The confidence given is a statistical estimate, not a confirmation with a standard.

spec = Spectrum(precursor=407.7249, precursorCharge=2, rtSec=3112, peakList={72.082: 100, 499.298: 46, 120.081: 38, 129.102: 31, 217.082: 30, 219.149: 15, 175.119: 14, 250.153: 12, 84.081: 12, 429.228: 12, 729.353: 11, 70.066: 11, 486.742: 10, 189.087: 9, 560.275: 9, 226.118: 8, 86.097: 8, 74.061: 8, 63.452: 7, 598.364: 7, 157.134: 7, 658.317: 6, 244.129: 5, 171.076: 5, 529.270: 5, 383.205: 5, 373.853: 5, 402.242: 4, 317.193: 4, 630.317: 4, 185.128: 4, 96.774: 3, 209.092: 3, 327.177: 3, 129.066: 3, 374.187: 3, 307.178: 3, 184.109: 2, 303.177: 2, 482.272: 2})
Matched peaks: imm. P = 70.066 | imm. V = 72.082 | a1 = 74.061 | y1 = 175.119 | a2 = 189.087 | b2 = 217.082 | y4++ = 250.153 | y2 = 303.177 | y3 = 402.242 | y4-NH3 = 482.272 | y4 = 499.298 | y5 = 598.364
Call: TDVPVQR
Probability correct: 99%
Chemical formula: C34H59N11O12; Monoisotopic mass: 813.4345 Da; Precursor error: +1.0 ppm; Explained intensity: 51%; Backbone bonds with an ion: 5 of 6; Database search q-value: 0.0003; Neutral mass: 813.435 Da; Order not shown by the fragments: T1-D2

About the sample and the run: Peptides were produced with trypsin as the protease. The instrument was Q Exactive, and the fragmentation method was HCD.